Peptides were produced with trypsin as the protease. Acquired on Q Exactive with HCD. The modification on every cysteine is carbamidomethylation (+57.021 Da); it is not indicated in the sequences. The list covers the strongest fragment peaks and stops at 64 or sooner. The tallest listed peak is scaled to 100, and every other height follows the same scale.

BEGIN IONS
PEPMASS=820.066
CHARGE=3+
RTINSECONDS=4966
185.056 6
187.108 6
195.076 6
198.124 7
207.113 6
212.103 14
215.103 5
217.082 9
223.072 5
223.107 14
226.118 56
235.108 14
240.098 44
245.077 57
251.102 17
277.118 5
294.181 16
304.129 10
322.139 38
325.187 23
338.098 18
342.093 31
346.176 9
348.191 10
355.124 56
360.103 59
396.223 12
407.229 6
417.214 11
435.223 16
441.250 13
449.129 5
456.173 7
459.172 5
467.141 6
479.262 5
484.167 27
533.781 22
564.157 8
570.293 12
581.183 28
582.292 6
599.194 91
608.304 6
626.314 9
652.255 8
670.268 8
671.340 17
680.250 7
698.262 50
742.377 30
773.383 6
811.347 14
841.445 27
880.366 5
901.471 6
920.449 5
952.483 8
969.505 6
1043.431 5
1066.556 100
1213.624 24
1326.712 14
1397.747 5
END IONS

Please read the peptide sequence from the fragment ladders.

A precursor at m/z 820.066 with charge 3+ means a neutral mass of 2457.176 Da.

We read the y series from the C-terminus, starting from water plus a proton (19.018):
y2 294.181: +275.163 = possibly F + K
y3 441.250: +147.069 = F
y4 570.293: +129.043 = E
y5 671.340: +101.047 = T
y6 742.377: +71.037 = A
y7 841.445: +99.068 = V
y8 969.505: +128.060 = Q
y9 1066.556: +97.051 = P
y10 1213.624: +147.068 = F
y11 1326.712: +113.088 = L/I
y12 1397.747: +71.035 = A
Step from the last y ion to MH+: 1060.44 = unidentified residues

Here is the b series, read from the N-terminus and starting from a proton (1.007):
b? 240.098: +239.091 = unidentified residues
b? 355.124: +115.026 = D
b? 484.167: +129.043 = E
b? 599.194: +115.027 = D
b? 698.262: +99.068 = V
b? 811.347: +113.085 = L/I

Between the cleavages of b 811.347 and y 1397.747, by the precursor mass: 250.10 = possibly S + Y

The steps fix <gap 239.091>DEDVL<gap 250.10>ALFPQVATEF<gap 275.163>, where a mass stands for residues that they leave open. I and L are not distinguished.

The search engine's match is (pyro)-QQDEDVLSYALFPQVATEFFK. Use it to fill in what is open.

(pyro)-QQ accounts for the 239.091 gap (calc. 239.091).
SY accounts for the 250.10 gap (calc. 250.095).
FK accounts for the 275.163 gap (calc. 275.163).
Whole peptide: calculated 2457.174 Da, measured 2457.176.

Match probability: 99%
Peak identities:
1066.556,y9
599.194,b5
360.103,int DED
245.077,int DE
226.118,int PQ
355.124,b3
698.262,b6
240.098,b2
322.139,int SYA
342.093,int DED-H2O
742.377,y6
581.183,b5-H2O
484.167,b4
841.445,y7
1213.624,y10
325.187,int PQV
533.781,y9++
338.098,b3-NH3
671.340,y5
251.102,int SY
294.181,y2
435.223,int LSYA
811.347,b7
223.107,int SY-CO
1326.712,y11
235.108,int YA
212.103,a2
441.250,y3
570.293,y4
396.223,int PQVA
348.191,int YAL
304.129,int SYA-H2O
217.082,int DE-CO
626.314,int PQVATE
670.268,a6
952.483,y8-NH3
456.173,a4
198.124,int PQ-CO
680.250,b6-H2O
207.113,int YA-CO
969.505,y8
187.108,int DV-CO
467.141,b4-NH3
1043.431,b9-H2O
1397.747,y12
277.118,int EF
880.366,b8-H2O
223.072,b2-NH3
215.103,int DV
459.172,int DEDV